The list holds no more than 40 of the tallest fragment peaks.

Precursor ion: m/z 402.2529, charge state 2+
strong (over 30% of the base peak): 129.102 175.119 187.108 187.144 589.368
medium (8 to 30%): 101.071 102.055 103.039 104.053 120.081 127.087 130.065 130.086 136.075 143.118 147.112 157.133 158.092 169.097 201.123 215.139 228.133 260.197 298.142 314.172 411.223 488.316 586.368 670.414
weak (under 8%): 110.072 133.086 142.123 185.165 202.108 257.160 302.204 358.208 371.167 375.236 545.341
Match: TITITVR
Estimated confidence: 95%
Error: -0.0 ppm
Explained intensity: 38%
Backbone bonds with an ion: 4 of 6
Source protein: Uncharacterized protein (PTTT1_LOCUS31258, A0A8J9X5F0)
Protein's organism: Phaeodactylum tricornutum
Peak identities: 158.092 y1-NH3; 175.119 y1; 187.144 a2; 215.139 b2; 257.160 y2-NH3; 358.208 y3-NH3; 375.236 y3; 488.316 y4; 589.368 y5

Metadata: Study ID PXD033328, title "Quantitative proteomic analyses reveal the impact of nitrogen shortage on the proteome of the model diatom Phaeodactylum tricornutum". This sample is of Phaeodactylum tricornutum origin. Sample details: strain: Pt1 CCMP2561; material: cells; time: 7 days. Proteins were digested with trypsin. Fragmentation was carried out by HCD, with Q Exactive HF as the instrument.